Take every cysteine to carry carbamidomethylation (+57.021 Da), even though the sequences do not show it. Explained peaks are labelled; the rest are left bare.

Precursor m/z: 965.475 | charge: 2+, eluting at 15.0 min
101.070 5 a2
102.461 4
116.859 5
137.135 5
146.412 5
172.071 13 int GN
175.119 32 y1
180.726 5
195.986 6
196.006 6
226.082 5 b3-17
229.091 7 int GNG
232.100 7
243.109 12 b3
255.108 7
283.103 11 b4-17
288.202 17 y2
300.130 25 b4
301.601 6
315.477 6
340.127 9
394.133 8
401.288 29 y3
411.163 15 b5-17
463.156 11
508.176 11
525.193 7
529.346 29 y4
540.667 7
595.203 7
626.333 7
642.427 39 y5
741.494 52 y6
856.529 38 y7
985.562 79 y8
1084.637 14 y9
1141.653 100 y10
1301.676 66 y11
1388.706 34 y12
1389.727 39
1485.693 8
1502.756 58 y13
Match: AGNGQNSCGVEDVLQLLR, confident
Modified residues: only the fixed ones
Explained intensity: 79%
Bond coverage: 15 of 17
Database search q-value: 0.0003

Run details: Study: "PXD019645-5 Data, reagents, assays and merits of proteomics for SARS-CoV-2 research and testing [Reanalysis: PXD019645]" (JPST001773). Protease for the digest: trypsin. MS instrument: Orbitrap Fusion Lumos.